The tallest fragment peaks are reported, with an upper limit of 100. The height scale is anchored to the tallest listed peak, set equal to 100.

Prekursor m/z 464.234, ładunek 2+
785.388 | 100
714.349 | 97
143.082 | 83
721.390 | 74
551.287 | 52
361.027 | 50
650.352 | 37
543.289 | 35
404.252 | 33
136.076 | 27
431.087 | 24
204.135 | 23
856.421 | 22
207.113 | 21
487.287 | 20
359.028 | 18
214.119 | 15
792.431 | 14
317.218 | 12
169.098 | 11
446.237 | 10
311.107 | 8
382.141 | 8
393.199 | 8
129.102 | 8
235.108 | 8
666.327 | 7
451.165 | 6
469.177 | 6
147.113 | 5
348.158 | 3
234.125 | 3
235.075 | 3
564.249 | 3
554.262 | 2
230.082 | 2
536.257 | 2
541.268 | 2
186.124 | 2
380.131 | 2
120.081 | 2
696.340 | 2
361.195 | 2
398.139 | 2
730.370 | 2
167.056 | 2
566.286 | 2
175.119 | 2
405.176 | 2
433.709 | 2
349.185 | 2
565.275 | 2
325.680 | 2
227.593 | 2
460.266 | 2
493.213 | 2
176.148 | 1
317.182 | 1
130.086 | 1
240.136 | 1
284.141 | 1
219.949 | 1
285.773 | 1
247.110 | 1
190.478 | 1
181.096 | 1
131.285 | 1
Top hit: AAAYM(+15.99)SLGK (99%)
Mods: oxidation on M5 | Chemical formula: C40H66N10O13S | Theoretical neutral mass: 926.4532 Da | Bonds covered: 8 of 8 | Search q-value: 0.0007 | Observed mass: 926.453 Da
Annotated peaks:
* 129.102 = y1-H2O
* 130.086 = y1-NH3
* 136.076 = immonium Y
* 143.082 = b2
* 147.113 = y1
* 186.124 = a3
* 204.135 = y2
* 207.113 = internal-AY-CO
* 214.119 = b3
* 235.075 = internal-M(+15.99)S
* 235.108 = internal-AY
* 311.107 = internal-YM(+15.99)
* 317.218 = y3
* 348.158 = internal-M(+15.99)SL
* 380.131 = internal-YM(+15.99)S-H2O
* 382.141 = internal-AYM(+15.99)
* 393.199 = y7²⁺
* 398.139 = internal-YM(+15.99)S
* 404.252 = y4
* 469.177 = internal-AYM(+15.99)S
* 487.287 = y5-CH4SO
* 551.287 = y5
* 650.352 = y6-CH4SO
* 696.340 = y6-H2O
* 714.349 = y6
* 721.390 = y7-CH4SO
* 785.388 = y7
* 792.431 = y8-CH4SO
* 856.421 = y8

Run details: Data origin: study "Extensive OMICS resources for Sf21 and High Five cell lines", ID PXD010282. The study covers Spodoptera frugiperda and Trichoplusia ni. Proteolysis: trypsin. Note that fragments of known charge are reported as if singly charged.